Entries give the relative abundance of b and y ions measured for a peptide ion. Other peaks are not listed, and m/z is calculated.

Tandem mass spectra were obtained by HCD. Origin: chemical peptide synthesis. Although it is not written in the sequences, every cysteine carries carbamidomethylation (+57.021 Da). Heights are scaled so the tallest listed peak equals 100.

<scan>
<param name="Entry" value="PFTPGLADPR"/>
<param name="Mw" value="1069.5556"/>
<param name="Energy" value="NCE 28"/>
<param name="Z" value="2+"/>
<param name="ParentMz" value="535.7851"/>
<mass>175.12 245.13 272.17 346.18 363.20 413.72 613.33 628.34 684.37 725.39 799.40 826.44 973.51</mass>
<ab>2 21 100 21 3 3 1 2 1 36 16 15 4</ab>
<annotation>"y1" "b2" "y2" "b3" "y7(2+)" "y8(2+)" "b6" "y6" "b7" "y7" "b8" "y8" "y9"</annotation>
</scan>

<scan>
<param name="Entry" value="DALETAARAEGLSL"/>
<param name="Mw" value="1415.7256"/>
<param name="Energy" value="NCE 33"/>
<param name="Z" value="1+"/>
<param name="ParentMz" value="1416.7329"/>
<mass>187.07 219.13 300.16 429.20 530.25 589.32 601.28 672.32 745.42 816.46 828.42 887.49 899.46 988.54 1028.50 1085.52 1117.58 1198.61 1230.67 1285.64 1301.71</mass>
<ab>2 2 8 9 9 2 13 11 8 6 28 8 6 41 51 4 3 4 3 9 100</ab>
<annotation>"b2" "y2" "b3" "b4" "b5" "y6" "b6" "b7" "y7" "y8" "b8" "y9" "b9" "y10" "b10" "b11" "y11" "b12" "y12" "b13" "y13"</annotation>
</scan>

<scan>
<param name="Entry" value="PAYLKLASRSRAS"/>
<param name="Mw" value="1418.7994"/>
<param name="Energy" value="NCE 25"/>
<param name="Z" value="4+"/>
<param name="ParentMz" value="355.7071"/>
<mass>169.10 283.16 287.17 325.86 332.16 334.20 343.72 363.56 367.70 417.91 420.22 424.24 441.59 445.24 488.29 544.83 573.34 626.36</mass>
<ab>15 4 1 2 29 8 3 4 58 16 2 100 45 6 30 34 2 5</ab>
<annotation>"b2" "y8(3+)" "b5(2+)" "y9(3+)" "b3" "b9(3+)" "b6(2+)" "y10(3+)" "y7(2+)" "y11(3+)" "y4" "y8(2+)" "y12(3+)" "b4" "y9(2+)" "y10(2+)" "b5" "y11(2+)"</annotation>
</scan>

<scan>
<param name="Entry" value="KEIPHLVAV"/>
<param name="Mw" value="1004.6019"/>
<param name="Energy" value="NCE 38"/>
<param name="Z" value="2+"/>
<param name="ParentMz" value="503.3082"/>
<mass>118.09 189.12 258.14 288.19 303.17 359.72 371.23 409.25 468.28 538.33 605.34 635.39 718.42 748.47 817.49</mass>
<ab>14 25 5 1 100 24 18 4 24 4 83 6 10 1 2</ab>
<annotation>"y1" "y2" "b2" "y3" "b5(2+)" "b6(2+)" "b3" "b7(2+)" "b4" "y5" "b5" "y6" "b6" "y7" "b7"</annotation>
</scan>